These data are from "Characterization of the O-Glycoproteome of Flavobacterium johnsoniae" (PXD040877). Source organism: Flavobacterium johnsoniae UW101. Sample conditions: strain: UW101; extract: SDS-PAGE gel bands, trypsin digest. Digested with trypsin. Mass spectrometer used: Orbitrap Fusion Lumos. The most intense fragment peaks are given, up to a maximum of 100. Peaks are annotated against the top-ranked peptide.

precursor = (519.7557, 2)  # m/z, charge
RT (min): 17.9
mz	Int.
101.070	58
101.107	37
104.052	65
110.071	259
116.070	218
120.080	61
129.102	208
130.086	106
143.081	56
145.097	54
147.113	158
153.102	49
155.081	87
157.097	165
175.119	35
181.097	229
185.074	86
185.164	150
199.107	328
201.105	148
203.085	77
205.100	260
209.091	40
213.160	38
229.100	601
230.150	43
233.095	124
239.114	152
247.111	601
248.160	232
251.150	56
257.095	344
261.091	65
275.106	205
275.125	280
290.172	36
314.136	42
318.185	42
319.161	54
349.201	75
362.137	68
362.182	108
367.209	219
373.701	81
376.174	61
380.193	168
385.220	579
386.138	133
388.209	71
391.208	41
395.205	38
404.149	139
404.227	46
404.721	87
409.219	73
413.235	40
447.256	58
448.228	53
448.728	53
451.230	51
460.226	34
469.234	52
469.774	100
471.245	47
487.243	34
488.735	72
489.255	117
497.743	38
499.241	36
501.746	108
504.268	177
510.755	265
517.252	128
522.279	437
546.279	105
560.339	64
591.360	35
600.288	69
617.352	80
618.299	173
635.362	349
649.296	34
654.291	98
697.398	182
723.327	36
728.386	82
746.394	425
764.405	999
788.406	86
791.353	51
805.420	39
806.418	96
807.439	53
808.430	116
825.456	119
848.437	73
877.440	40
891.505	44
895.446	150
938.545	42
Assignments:
* 147.113 = y1
* 248.160 = y2
* 385.220 = y3
* 522.279 = y4
* 635.362 = y5
* 318.185 = y5++
* 764.405 = y6
* 895.446 = y7
* 448.228 = y7++
* 275.106 = b2
* 404.149 = b3
* 654.291 = b5
* 791.353 = b6
* 129.102 = y1-H2O
* 130.086 = y1-NH3
* 230.150 = y2-H2O
* 367.209 = y3-H2O
* 504.268 = y4-H2O
* 617.352 = y5-H2O
* 746.394 = y6-H2O
* 373.701 = y6-H2O++
* 877.440 = y7-H2O
* 257.095 = b2-H2O
* 386.138 = b3-H2O
* 116.070 = a1
* 247.111 = a2
* 510.755 = precursor-H2O++
* 233.095 = internal ME-CO
* 239.114 = internal HT
* 251.150 = internal IH
* 261.091 = internal ME
* 275.125 = internal HH
* 362.182 = internal EIH-H2O
* 376.174 = internal HHT
* 380.193 = internal EIH
* 388.209 = internal IHH
* 489.255 = internal IHHT
* 517.252 = internal EIHH
* 101.107 = imm(K)
* 104.052 = imm(M)
* 110.071 = imm(H)
* 448.728 = y7++ 13C
Top hit: (+42.01)-TMEIHHTK - highly likely
Chemical formula: C44H71N13O14S
Calculated mass: 1037.4964 Da
Mass error: +0.4 ppm
Cleavages seen: 7 of 7
Organism: Flavobacterium johnsoniae
Precursor neutral mass: 1037.497 Da
Residues whose order the peaks leave open: none